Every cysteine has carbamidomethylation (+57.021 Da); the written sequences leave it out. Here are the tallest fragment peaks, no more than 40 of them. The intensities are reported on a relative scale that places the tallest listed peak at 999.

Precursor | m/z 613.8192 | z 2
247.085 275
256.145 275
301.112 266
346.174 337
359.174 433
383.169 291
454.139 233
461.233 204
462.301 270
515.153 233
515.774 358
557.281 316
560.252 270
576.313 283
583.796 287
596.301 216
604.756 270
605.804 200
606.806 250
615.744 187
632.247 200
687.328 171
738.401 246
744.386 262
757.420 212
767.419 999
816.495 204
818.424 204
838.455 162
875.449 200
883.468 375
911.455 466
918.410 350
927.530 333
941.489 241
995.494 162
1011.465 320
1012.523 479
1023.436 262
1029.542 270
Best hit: TPFNPLSSAHR
Certainty: 90%
Chemical formula: C54H83N17O16
Theoretical neutral mass: 1225.6204 Da
Matched intensity: 14%
Bonds covered: 3 of 10
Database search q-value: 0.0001
Precursor neutral mass: 1225.624 Da
Peak identities:
346.174	b3
557.281	b5
767.419	y7

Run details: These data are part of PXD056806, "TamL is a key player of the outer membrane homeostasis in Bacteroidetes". Sample species: Flavobacterium johnsoniae. Digested with trypsin. Mass spectrometer: timsTOF Pro.